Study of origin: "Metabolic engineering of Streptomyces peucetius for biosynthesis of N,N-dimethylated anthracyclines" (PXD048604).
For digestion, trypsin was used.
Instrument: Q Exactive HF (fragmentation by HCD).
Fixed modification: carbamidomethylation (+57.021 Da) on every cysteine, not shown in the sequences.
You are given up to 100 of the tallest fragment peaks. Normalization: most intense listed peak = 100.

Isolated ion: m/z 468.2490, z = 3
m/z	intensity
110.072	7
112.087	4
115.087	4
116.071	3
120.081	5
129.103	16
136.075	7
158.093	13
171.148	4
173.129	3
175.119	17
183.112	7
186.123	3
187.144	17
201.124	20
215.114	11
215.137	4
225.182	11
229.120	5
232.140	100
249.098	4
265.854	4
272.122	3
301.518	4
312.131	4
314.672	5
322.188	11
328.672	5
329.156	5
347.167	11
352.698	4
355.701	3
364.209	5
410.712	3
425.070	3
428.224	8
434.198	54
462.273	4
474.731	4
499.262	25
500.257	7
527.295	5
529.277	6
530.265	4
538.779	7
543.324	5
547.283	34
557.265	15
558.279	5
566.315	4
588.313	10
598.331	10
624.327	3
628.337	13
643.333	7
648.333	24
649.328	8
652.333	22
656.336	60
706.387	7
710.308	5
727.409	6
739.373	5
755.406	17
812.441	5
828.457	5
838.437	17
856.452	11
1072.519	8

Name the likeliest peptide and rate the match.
{"VGDRVEVTLSDGR": "99%"}

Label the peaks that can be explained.
112.087  Imm-R-NH3
129.103  a2
158.093  y1-NH3
173.129  int VT-CO
175.119  y1
183.112  int VT-H2O
187.144  int TL-CO
201.124  int VT
215.114  y2-NH3
215.137  int TL
229.120  int VE
232.140  y2
272.122  b3
328.672  b6++
329.156  y3-H2O
347.167  y3
428.224  b4
434.198  y4
527.295  b5
529.277  y5-H2O
547.283  y5
566.315  y10++
628.337  a6
643.333  y12-H2O++
648.333  y6
652.333  y12++
656.336  b6
727.409  a7
755.406  b7
828.457  a8
838.437  b8-H2O
856.452  b8